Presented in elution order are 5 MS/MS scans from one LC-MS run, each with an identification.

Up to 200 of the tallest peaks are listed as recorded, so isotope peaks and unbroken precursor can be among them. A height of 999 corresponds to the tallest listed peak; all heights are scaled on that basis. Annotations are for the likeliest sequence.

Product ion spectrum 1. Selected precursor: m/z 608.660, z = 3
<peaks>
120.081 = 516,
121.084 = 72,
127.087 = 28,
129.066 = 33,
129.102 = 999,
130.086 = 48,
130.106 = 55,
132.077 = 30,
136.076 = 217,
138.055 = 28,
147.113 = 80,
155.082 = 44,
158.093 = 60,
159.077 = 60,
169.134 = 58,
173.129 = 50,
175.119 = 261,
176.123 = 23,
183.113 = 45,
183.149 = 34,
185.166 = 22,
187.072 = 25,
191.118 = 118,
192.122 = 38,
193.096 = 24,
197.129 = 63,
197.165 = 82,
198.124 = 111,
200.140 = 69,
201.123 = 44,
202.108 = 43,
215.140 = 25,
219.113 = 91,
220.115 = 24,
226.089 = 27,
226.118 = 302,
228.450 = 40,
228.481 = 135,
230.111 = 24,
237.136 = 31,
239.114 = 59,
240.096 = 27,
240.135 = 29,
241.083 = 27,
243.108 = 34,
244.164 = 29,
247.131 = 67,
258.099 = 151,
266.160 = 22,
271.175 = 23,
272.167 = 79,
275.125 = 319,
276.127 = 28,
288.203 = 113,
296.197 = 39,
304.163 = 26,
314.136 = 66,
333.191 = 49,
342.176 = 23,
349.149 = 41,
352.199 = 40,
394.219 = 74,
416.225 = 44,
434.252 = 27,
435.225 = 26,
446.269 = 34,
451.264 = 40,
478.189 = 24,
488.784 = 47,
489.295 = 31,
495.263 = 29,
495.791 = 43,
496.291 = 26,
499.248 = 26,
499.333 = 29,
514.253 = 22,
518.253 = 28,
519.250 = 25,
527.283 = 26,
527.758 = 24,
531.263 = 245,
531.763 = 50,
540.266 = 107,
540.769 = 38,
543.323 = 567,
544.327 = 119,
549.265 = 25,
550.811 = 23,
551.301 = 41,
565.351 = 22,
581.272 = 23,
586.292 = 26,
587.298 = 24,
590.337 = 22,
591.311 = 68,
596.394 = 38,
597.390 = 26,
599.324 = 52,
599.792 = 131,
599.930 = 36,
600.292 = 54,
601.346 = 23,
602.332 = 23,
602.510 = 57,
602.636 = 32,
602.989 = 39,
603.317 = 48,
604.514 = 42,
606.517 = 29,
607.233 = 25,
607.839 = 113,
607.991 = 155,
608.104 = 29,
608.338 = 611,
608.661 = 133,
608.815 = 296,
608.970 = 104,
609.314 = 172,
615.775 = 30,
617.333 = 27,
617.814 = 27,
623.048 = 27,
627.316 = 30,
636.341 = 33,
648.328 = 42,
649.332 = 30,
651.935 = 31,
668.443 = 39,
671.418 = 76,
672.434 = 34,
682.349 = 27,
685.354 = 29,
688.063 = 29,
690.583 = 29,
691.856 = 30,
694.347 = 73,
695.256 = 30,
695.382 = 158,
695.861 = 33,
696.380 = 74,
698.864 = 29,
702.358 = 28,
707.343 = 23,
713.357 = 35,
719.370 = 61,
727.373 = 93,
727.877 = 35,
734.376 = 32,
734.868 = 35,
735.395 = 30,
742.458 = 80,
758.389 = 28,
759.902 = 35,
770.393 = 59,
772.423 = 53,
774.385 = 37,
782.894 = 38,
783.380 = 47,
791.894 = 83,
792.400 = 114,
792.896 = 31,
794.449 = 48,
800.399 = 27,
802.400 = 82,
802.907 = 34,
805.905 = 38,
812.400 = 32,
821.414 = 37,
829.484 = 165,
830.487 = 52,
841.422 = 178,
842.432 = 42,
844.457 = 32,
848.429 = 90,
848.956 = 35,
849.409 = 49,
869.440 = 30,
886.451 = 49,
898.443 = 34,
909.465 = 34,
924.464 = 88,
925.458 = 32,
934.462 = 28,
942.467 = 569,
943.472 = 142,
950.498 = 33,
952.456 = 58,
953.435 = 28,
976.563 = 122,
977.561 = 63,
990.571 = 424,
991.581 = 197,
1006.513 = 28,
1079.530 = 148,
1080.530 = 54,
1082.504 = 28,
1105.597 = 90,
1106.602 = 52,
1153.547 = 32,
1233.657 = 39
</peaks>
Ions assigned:
175.119 → y(1)
333.191 → y(3)
446.269 → y(4)
543.323 → y(5)
272.167 → y(5)^2+
671.418 → y(6)
742.458 → y(7)
829.484 → y(8)
976.563 → y(9)
488.784 → y(9)^2+
1105.597 → y(10)
1233.657 → y(11)
617.333 → y(11)^2+
698.864 → y(12)^2+
727.373 → y(13)^2+
791.894 → y(14)^2+
591.311 → b(5)
719.370 → b(6)
1082.504 → b(9)
1153.547 → b(10)
158.093 → y(1)-NH3
782.894 → y(14)-H2O^2+
783.380 → y(14)-NH3^2+
602.989 → precursor-NH3^3+
608.661 → precursor^3+
349.149 → internal-GYQ
478.189 → internal-EGYQ
120.081 → imm. F
136.076 → imm. Y
121.084 → imm. F isotope
176.123 → y(1) isotope
544.327 → y(5) isotope
727.877 → y(13)^2+ isotope
792.400 → y(14)^2+ isotope
792.896 → y(14)^2+ 2nd isotope
830.487 → y(8) isotope
977.561 → y(9) isotope
1106.602 → y(10) isotope
Proposed sequence: KIEGYQEFSAKPLASR - very strong
Modifications: none
Calculated monoisotopic mass: 1822.9577 Da
From protein: AT-rich interactive domain-containing protein 5B (ARID5B, Q14865)
Measured neutral mass: 1822.958 Da

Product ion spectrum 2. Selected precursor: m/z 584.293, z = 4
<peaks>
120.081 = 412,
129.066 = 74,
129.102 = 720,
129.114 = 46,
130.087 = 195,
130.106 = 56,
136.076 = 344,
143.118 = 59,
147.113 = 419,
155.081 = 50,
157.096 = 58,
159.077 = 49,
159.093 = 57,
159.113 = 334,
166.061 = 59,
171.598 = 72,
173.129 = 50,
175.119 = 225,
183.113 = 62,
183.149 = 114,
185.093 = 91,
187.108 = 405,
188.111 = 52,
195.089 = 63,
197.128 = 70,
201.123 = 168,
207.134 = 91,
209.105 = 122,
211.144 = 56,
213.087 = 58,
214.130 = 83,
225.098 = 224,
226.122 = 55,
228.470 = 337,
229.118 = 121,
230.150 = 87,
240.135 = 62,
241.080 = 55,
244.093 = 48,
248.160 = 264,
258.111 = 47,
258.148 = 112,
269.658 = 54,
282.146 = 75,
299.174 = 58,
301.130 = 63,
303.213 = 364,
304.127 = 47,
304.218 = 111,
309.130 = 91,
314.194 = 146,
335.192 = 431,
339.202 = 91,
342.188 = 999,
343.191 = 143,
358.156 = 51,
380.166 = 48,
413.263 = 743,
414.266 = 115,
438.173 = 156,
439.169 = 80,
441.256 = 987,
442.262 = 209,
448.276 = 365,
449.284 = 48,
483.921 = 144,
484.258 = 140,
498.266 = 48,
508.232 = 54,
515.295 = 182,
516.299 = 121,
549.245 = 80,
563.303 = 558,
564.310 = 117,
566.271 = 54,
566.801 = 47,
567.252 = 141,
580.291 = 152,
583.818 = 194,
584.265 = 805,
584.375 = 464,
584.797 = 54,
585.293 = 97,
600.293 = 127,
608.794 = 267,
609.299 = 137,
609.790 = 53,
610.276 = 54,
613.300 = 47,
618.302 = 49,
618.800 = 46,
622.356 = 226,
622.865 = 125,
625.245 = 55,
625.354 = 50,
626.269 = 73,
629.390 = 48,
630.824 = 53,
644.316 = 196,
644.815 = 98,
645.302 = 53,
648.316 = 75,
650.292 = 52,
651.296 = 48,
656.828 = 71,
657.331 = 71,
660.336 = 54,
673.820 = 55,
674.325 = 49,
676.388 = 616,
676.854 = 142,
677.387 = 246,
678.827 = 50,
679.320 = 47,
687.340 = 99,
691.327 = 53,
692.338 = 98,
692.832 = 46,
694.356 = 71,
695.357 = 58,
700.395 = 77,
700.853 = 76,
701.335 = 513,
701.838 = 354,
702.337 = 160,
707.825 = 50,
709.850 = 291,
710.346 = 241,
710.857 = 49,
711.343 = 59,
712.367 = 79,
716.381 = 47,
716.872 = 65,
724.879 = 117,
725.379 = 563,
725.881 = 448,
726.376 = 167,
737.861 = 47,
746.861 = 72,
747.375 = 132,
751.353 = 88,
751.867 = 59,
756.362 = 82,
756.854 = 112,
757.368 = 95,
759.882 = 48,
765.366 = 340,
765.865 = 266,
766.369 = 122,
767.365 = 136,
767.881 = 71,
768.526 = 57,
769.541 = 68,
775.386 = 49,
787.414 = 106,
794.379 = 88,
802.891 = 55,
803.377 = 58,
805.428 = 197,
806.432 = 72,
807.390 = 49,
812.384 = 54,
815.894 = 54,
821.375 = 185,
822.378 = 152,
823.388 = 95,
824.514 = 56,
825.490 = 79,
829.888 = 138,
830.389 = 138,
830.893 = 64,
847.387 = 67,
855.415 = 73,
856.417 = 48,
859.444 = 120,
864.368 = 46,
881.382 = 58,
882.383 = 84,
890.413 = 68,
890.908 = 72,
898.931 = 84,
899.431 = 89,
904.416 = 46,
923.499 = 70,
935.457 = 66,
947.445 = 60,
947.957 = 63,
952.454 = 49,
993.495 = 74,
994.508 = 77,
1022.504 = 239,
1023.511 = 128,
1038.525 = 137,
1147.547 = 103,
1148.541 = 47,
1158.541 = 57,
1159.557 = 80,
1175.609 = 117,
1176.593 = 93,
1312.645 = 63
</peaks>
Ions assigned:
147.113 → y(1)
248.160 → y(2)
335.192 → y(3)
448.276 → y(4)
563.303 → y(5)
676.388 → y(6)
805.428 → y(7)
1312.645 → y(12)
656.828 → y(12)^2+
855.415 → y(15)^2+
898.931 → y(16)^2+
947.445 → y(17)^2+
214.130 → b(2)
342.188 → b(3)
171.598 → b(3)^2+
441.256 → b(4)
269.658 → b(5)^2+
712.367 → b(7)
859.444 → b(8)
1022.504 → b(9)
1159.557 → b(10)
580.291 → b(10)^2+
608.794 → b(11)^2+
644.316 → b(12)^2+
701.335 → b(13)^2+
765.366 → b(14)^2+
829.888 → b(15)^2+
129.102 → y(1)-H2O
130.087 → y(1)-NH3
230.150 → y(2)-H2O
159.093 → y(3)-H2O^2+
787.414 → y(7)-H2O
648.316 → y(12)-NH3^2+
802.891 → y(14)-H2O^2+
803.377 → y(14)-NH3^2+
890.413 → y(16)-NH3^2+
692.338 → b(13)-H2O^2+
756.362 → b(14)-H2O^2+
756.854 → b(14)-NH3^2+
821.375 → b(15)-NH3^2+
129.114 → a(1)
314.194 → a(3)
413.263 → a(4)
994.508 → a(9)
129.066 → internal-GA
157.096 → internal-PS-CO
173.129 → internal-LS-CO
183.113 → internal-LS-H2O
185.093 → internal-PS
195.089 → internal-HG
197.128 → internal-VP
201.123 → internal-LS
229.118 → internal-LD
301.130 → internal-YH
380.166 → internal-HGAN
120.081 → imm. F
136.076 → imm. Y
130.106 → y(1)-H2O isotope
343.191 → b(3) isotope
414.266 → a(4) isotope
442.262 → b(4) isotope
449.284 → y(4) isotope
564.310 → y(5) isotope
609.299 → b(11)^2+ isotope
644.815 → b(12)^2+ isotope
657.331 → y(12)^2+ isotope
677.387 → y(6) isotope
701.838 → b(13)^2+ isotope
702.337 → b(13)^2+ 2nd isotope
765.865 → b(14)^2+ isotope
766.369 → b(14)^2+ 2nd isotope
806.432 → y(7) isotope
830.389 → b(15)^2+ isotope
830.893 → b(15)^2+ 2nd isotope
890.908 → y(16)-NH3^2+ isotope
899.431 → y(16)^2+ isotope
1023.511 → b(9) isotope
Proposed sequence: RGQVPSSFYHGANQELDLSTK - very strong
Modifications: none
Calculated monoisotopic mass: 2333.1400 Da
From protein: Zinc finger protein 652 (ZNF652, Q9Y2D9)
Measured neutral mass: 2333.143 Da

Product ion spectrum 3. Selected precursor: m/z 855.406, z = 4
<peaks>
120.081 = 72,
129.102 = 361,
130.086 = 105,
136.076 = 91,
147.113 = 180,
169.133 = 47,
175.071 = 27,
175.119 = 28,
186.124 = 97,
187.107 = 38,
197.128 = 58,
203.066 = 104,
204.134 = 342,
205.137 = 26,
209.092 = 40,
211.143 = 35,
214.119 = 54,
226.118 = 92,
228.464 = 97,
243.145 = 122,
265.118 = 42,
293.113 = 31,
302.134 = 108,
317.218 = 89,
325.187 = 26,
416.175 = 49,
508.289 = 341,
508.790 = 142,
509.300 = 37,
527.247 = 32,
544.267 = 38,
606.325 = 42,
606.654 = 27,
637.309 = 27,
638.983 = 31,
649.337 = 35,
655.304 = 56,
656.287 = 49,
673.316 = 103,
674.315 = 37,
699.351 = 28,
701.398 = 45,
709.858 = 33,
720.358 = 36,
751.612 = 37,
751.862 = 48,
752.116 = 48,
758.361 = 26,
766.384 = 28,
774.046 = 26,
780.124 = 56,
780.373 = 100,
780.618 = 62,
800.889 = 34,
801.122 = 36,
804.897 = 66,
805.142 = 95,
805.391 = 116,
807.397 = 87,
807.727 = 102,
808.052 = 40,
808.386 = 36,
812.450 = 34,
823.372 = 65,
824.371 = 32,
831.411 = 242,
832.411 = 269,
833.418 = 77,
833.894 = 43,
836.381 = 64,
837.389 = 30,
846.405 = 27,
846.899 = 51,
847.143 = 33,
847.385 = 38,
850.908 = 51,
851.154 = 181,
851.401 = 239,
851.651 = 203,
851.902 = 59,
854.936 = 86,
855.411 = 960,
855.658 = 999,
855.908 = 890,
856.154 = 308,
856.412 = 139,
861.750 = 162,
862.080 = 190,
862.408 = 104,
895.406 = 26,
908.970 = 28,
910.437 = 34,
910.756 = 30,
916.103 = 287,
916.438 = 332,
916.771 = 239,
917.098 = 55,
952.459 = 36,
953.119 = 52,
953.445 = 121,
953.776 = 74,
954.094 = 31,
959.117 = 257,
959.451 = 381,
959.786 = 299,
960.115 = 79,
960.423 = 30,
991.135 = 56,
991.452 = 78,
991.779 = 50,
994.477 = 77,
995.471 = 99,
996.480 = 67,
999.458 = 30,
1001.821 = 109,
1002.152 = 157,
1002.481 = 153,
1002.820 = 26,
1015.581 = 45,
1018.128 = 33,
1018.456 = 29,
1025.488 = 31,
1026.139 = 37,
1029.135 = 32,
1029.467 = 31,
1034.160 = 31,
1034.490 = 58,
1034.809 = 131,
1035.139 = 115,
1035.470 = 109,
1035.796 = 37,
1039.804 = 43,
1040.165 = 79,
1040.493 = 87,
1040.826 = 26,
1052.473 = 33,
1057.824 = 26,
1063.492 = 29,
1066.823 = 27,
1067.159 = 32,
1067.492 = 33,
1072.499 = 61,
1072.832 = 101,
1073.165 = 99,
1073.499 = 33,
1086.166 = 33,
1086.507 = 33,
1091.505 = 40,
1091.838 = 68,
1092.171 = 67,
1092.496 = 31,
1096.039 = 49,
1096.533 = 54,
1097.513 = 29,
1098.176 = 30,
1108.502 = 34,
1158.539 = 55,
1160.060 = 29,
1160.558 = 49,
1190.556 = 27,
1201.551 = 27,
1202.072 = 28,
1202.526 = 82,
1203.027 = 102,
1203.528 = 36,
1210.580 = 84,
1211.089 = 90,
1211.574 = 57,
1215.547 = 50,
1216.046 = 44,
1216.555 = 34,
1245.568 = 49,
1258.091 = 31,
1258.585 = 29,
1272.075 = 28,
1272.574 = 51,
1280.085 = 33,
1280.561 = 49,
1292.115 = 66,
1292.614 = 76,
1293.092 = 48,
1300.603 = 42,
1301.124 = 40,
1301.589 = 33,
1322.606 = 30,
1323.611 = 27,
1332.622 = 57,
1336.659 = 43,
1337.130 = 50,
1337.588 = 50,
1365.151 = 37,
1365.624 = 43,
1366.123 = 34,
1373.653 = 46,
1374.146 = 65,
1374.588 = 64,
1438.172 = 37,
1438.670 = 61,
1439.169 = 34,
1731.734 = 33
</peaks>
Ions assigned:
147.113 → y(1)
204.134 → y(2)
317.218 → y(3)
701.398 → y(7)
1015.581 → y(10)
508.289 → y(10)^2+
709.858 → y(14)^2+
908.970 → y(17)^2+
606.325 → y(17)^3+
649.337 → y(18)^3+
1096.039 → y(20)^2+
1160.060 → y(21)^2+
1210.580 → y(22)^2+
807.397 → y(22)^3+
1292.115 → y(23)^2+
861.750 → y(23)^3+
1373.653 → y(24)^2+
916.103 → y(24)^3+
1438.172 → y(25)^2+
959.117 → y(25)^3+
1001.821 → y(26)^3+
780.124 → y(27)^4+
804.897 → y(28)^4+
203.066 → b(2)
302.134 → b(3)
416.175 → b(4)
544.267 → b(5)
673.316 → b(6)
836.381 → b(7)
999.458 → b(8)
1202.526 → b(20)^2+
991.135 → b(26)^3+
1034.809 → b(27)^3+
1072.499 → b(28)^3+
1091.505 → b(29)^3+
129.102 → y(1)-H2O
130.086 → y(1)-NH3
186.124 → y(2)-H2O
187.107 → y(2)-NH3
1202.072 → y(22)-NH3^2+
1365.151 → y(24)-NH3^2+
527.247 → b(5)-NH3
655.304 → b(6)-H2O
656.287 → b(6)-NH3
1272.574 → b(22)-H2O^2+
175.071 → a(2)
808.386 → a(7)
850.908 → precursor-H2O^4+
851.154 → precursor-NH3^4+
855.411 → precursor^4+
169.133 → internal-PV-CO
197.128 → internal-PV
214.119 → internal-VN
243.145 → internal-NK
265.118 → internal-YT
293.113 → internal-EY
136.076 → imm. Y
205.137 → y(2) isotope
508.790 → y(10)^2+ isotope
606.654 → y(17)^3+ isotope
674.315 → b(6) isotope
780.373 → y(27)^4+ isotope
780.618 → y(27)^4+ 2nd isotope
805.142 → y(28)^4+ isotope
805.391 → y(28)^4+ 2nd isotope
807.727 → y(22)^3+ isotope
837.389 → b(7) isotope
851.401 → precursor-NH3^4+ isotope
851.651 → precursor-NH3^4+ 2nd isotope
851.902 → precursor-NH3^4+ 3rd isotope
855.658 → precursor^4+ isotope
855.908 → precursor^4+ 2nd isotope
856.154 → precursor^4+ 3rd isotope
862.080 → y(23)^3+ isotope
862.408 → y(23)^3+ 2nd isotope
916.438 → y(24)^3+ isotope
916.771 → y(24)^3+ 2nd isotope
917.098 → y(24)^3+ 3rd isotope
959.451 → y(25)^3+ isotope
959.786 → y(25)^3+ 2nd isotope
960.115 → y(25)^3+ 3rd isotope
1002.152 → y(26)^3+ isotope
1002.481 → y(26)^3+ 2nd isotope
1002.820 → y(26)^3+ 3rd isotope
1035.139 → b(27)^3+ isotope
1035.470 → b(27)^3+ 2nd isotope
1035.796 → b(27)^3+ 3rd isotope
1072.832 → b(28)^3+ isotope
1073.165 → b(28)^3+ 2nd isotope
1073.499 → b(28)^3+ 3rd isotope
1091.838 → b(29)^3+ isotope
1092.171 → b(29)^3+ 2nd isotope
1092.496 → b(29)^3+ 3rd isotope
1096.533 → y(20)^2+ isotope
1160.558 → y(21)^2+ isotope
1203.027 → b(20)^2+ isotope
1203.528 → b(20)^2+ 2nd isotope
1211.089 → y(22)^2+ isotope
1292.614 → y(23)^2+ isotope
1374.146 → y(24)^2+ isotope
1438.670 → y(25)^2+ isotope
1439.169 → y(25)^2+ 2nd isotope
Proposed sequence: SDVNKEYYTQNMEREISNSDGTRPVGMLGK - very strong
Modifications: none
Calculated monoisotopic mass: 3417.5929 Da
From protein: Pre-mRNA-splicing factor RBM22 (RBM22, Q9NW64)
Measured neutral mass: 3417.595 Da

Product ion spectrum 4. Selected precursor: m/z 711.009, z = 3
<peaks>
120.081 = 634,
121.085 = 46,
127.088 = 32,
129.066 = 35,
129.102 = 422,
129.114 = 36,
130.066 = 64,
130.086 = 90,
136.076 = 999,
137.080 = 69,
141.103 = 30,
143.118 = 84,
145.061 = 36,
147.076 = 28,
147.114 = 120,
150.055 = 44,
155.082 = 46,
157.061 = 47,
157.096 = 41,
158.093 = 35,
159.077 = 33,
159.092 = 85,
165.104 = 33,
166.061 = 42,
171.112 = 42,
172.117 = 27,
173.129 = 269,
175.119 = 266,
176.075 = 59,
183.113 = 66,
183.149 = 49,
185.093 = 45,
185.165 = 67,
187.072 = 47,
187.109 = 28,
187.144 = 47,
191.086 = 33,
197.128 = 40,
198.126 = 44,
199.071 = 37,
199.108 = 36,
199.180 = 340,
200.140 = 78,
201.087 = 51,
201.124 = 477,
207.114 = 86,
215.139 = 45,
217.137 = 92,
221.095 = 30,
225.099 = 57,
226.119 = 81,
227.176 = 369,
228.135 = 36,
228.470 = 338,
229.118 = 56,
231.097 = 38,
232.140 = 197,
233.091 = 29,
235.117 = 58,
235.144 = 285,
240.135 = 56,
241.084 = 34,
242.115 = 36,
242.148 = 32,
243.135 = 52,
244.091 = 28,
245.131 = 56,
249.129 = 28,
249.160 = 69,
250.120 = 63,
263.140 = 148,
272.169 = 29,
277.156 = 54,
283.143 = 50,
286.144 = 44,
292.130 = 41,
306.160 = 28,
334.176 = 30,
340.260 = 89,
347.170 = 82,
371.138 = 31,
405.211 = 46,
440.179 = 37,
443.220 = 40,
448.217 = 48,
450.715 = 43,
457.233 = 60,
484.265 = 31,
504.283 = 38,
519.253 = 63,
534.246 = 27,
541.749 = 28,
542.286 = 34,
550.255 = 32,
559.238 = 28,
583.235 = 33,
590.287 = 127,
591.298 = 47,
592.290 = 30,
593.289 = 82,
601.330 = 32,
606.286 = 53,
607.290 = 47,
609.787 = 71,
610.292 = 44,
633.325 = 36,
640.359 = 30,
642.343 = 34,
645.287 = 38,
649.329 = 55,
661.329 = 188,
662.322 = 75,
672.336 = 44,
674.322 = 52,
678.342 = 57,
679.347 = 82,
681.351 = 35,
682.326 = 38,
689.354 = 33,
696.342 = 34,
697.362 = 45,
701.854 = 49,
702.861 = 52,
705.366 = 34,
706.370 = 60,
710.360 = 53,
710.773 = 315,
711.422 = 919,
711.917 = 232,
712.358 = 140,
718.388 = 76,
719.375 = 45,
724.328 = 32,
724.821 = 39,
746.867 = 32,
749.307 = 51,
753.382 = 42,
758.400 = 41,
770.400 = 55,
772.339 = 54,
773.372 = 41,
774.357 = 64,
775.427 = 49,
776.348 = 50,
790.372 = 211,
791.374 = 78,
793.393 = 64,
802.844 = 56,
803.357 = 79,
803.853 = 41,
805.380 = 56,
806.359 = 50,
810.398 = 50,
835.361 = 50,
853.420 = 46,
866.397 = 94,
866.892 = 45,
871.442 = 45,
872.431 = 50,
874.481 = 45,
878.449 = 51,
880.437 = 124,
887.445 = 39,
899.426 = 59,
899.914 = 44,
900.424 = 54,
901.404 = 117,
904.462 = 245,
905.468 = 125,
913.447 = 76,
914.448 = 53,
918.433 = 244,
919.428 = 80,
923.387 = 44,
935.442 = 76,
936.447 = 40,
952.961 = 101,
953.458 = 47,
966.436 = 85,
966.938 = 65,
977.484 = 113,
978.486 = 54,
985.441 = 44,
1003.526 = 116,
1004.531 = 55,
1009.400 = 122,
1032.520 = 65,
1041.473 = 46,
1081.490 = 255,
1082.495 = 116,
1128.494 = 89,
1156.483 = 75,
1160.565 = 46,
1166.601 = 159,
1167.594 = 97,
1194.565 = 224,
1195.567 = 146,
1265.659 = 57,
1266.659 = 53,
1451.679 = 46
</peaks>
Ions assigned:
147.114 → y(1)
504.283 → y(4)
718.388 → y(6)
904.462 → y(7)
1003.526 → y(8)
1166.601 → y(9)
1265.659 → y(10)
633.325 → y(10)^2+
899.426 → y(16)^2+
263.140 → b(2)
334.176 → b(3)
1128.494 → b(11)
129.102 → y(1)-H2O
130.086 → y(1)-NH3
887.445 → y(7)-NH3
689.354 → y(11)-NH3^2+
245.131 → b(2)-H2O
235.144 → a(2)
129.114 → imm. R
136.076 → imm. Y
159.092 → imm. W
137.080 → imm. Y isotope
905.468 → y(7) isotope
1004.531 → y(8) isotope
1266.659 → y(10) isotope
Proposed sequence: VYASSGDGEVYVWDVNSRK - strong
Modifications: none
Calculated monoisotopic mass: 2130.0018 Da
From protein: U3 small nucleolar RNA-associated protein 18 homolog (UTP18, Q9Y5J1)
Measured neutral mass: 2130.005 Da

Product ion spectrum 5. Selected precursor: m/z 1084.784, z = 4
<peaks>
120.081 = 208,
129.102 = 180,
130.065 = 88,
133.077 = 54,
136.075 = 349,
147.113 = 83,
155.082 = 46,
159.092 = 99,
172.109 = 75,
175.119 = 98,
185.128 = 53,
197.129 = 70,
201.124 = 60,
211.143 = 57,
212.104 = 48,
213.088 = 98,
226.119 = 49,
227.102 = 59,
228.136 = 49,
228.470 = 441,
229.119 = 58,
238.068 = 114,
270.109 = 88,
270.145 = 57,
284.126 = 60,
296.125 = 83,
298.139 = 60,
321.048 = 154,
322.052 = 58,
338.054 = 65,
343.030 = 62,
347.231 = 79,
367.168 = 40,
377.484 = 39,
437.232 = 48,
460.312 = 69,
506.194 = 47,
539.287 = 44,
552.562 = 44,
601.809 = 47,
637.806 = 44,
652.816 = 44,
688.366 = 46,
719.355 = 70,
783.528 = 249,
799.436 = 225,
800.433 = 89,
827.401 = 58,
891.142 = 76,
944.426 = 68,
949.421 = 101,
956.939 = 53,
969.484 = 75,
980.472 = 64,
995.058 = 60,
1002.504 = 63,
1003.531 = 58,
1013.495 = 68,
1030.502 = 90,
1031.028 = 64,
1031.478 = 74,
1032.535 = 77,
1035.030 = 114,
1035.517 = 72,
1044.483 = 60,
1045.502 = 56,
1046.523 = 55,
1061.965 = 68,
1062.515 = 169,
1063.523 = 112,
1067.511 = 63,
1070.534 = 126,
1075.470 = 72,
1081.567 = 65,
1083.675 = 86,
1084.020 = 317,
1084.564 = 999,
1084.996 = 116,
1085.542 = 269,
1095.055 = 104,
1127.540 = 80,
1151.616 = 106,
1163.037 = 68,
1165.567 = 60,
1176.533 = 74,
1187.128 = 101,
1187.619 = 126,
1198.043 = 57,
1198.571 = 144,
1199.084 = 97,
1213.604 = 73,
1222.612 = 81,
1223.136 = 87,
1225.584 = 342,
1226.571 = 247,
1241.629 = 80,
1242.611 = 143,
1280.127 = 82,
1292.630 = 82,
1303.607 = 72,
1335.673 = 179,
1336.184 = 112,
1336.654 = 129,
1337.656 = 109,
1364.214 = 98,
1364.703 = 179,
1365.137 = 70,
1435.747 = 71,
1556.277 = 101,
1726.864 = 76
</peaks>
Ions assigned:
147.113 → y(1)
347.231 → y(3)
460.312 → y(4)
783.528 → y(7)
1095.055 → y(19)^2+
1151.616 → y(20)^2+
1187.128 → y(21)^2+
1335.673 → y(24)^2+
1364.214 → y(25)^2+
1556.277 → y(29)^2+
949.421 → b(8)
1062.515 → b(9)
1225.584 → b(10)
1303.607 → b(24)^2+
129.102 → y(1)-H2O
1044.483 → b(9)-H2O
1045.502 → b(9)-NH3
652.816 → b(11)-H2O^2+
1165.567 → b(22)-H2O^2+
226.119 → internal-AGP
284.126 → internal-GPE
298.139 → internal-PEA
506.194 → internal-FQDD
120.081 → imm. F
136.075 → imm. Y
159.092 → imm. W
1063.523 → b(9) isotope
1187.619 → y(21)^2+ isotope
1336.184 → y(24)^2+ isotope
Proposed sequence: KSDLFQDDLYPDTAGPEAALEAEEWFEGKNADPILISLK - strong
Modifications: none
Calculated monoisotopic mass: 4335.1111 Da
From protein: Coronin-1C (CORO1C, Q9ULV4)
Measured neutral mass: 4335.107 Da

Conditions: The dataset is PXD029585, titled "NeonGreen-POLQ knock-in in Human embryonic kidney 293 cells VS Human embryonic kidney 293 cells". The analysed material came from Homo sapiens. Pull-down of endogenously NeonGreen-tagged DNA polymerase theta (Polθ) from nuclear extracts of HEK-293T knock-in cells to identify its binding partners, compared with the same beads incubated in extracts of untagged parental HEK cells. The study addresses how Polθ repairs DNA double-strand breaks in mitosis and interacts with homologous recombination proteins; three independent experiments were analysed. The sample: strain: HEK-293T; material: nuclear extract; extract: mNeonGreen-Trap immunoprecipitation. Protease: trypsin. Recorded with HCD fragmentation (instrument: Orbitrap Exploris 480).